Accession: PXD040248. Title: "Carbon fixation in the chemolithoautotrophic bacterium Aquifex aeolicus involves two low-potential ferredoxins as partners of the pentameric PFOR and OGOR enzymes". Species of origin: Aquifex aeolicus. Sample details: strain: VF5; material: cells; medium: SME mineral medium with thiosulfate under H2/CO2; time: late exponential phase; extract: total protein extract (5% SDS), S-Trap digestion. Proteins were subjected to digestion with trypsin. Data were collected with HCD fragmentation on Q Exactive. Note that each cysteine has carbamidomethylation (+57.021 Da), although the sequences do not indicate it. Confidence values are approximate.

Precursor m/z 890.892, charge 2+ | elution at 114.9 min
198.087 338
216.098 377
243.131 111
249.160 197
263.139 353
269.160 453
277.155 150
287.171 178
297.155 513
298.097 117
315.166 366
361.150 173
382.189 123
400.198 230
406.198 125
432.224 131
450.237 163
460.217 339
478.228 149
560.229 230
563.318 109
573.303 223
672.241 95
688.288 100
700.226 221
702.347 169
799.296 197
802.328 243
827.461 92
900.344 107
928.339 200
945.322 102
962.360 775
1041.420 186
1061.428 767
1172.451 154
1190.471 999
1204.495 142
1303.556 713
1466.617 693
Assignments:
* 198.087 = b_3-H2O
* 216.098 = b_3
* 249.160 = int YL-CO
* 263.139 = y_2
* 277.155 = int YL
* 287.171 = a_4
* 297.155 = b_4-H2O
* 298.097 = int CH
* 315.166 = b_4
* 382.189 = y_3-H2O
* 400.198 = y_3
* 406.198 = int YLE
* 450.237 = a_5
* 460.217 = b_5-H2O
* 478.228 = b_5
* 560.229 = y_4
* 573.303 = b_6-H2O
* 688.288 = y_5
* 702.347 = b_7-H2O
* 802.328 = y_6
* 962.360 = y_7
* 1061.428 = y_8
* 1172.451 = y_9-H2O
* 1190.471 = y_9
* 1303.556 = y_10
* 1466.617 = y_11
Sequence: GGTVYLEVCNQCHPF 0.99
Modifications: only the fixed ones
Matched intensity: 79%
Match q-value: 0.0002
From protein: Large ribosomal subunit protein bL31 (rpmE, P58413)
Species: Aquifex aeolicus
Measured neutral mass: 1779.769 Da
Cleavage: one end was not made by the enzyme
Order taken from the database: G1-T3, P14-F15